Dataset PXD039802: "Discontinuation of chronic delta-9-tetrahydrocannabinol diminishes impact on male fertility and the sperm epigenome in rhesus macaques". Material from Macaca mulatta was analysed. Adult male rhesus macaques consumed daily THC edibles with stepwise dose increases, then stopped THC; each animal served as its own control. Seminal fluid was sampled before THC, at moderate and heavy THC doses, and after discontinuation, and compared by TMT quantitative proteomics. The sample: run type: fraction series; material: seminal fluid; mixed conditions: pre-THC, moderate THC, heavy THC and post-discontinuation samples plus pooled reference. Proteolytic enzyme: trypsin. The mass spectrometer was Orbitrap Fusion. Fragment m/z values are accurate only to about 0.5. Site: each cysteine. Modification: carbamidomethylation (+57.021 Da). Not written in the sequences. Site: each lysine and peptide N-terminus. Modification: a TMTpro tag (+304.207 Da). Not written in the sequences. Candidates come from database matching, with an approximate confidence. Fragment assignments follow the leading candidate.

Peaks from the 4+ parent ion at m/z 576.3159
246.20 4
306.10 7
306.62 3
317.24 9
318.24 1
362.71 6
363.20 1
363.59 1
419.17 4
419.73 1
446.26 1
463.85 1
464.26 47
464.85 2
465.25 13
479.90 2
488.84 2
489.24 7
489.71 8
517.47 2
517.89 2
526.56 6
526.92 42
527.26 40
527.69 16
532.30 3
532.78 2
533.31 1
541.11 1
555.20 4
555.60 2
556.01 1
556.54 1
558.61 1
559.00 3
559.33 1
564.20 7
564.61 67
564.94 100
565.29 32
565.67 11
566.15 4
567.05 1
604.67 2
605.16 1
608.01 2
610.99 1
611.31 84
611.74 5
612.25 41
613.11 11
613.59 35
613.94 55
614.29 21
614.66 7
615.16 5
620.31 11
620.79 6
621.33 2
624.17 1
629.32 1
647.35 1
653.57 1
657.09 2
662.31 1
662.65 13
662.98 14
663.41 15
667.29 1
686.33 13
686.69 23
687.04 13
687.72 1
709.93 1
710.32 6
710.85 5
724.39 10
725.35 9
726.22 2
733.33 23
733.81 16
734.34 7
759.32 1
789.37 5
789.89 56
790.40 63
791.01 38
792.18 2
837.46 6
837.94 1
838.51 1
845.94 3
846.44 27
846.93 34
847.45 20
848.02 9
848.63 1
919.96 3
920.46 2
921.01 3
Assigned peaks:
246.20 y2 +AR
317.24 y3 +A
464.26 y4 +F
611.31 y5 +F
724.39 y6 +L
837.46 y7 +L
532.30 y9²⁺ +PE
620.31 b7²⁺
733.33 b9²⁺ +PE
790.40 b10²⁺ +L
527.26 b10³⁺
846.93 b11²⁺ +L
564.94 b11³⁺
919.96 b12²⁺ +F
613.94 b12³⁺
662.98 b13³⁺ +F
686.69 b14³⁺ +A
Proposed sequence: RHPYFYAPELLFFAAR (almost certain, 99%)
Modifications: only the fixed ones; Matched intensity: 44%; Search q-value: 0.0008